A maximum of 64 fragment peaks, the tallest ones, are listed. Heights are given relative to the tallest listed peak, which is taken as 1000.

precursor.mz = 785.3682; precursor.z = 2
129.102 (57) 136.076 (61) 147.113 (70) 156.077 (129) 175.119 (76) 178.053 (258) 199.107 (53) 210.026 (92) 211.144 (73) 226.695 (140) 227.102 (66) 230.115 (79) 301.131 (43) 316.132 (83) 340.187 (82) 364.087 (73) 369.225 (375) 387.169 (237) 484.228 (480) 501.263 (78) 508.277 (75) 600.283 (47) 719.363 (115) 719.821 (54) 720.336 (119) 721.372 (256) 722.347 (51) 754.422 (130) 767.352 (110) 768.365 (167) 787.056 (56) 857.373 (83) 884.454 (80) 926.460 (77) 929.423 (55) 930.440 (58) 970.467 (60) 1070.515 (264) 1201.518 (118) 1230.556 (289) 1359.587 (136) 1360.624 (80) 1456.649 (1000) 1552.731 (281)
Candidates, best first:
1) LPEC(cam)GSGDGSLQPPR	very high, 99%
Modified residues: carbamidomethylation on C4 | Elemental formula: C64H104N20O24S | Mass error: -2.2 ppm | Bond coverage: 8 of 14 | Protein match: DNA-directed RNA polymerase, mitochondrial (POLRMT, O00411) | Neutral mass: 1568.722 Da | Order taken from the database: G5-S6, G7-D8, G9-Q12
Peak annotations: y14 at 1456.65; y3 at 369.23; y12 at 1230.56; y11 at 1070.52; y13 at 1359.59; y7 at 754.42; b12 at 1201.52; b3 at 340.19; y9 at 926.46; y1 at 175.12; b2 at 211.14; internal PE at 227.10; y14-H2O^2 at 719.82; internal PE-CO at 199.11

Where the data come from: The origin of the sample is Homo sapiens. Enzymatic digestion was performed using trypsin. Recorded on Orbitrap Exploris 480. The software merged each recognised isotope cluster into one peak at charge 1.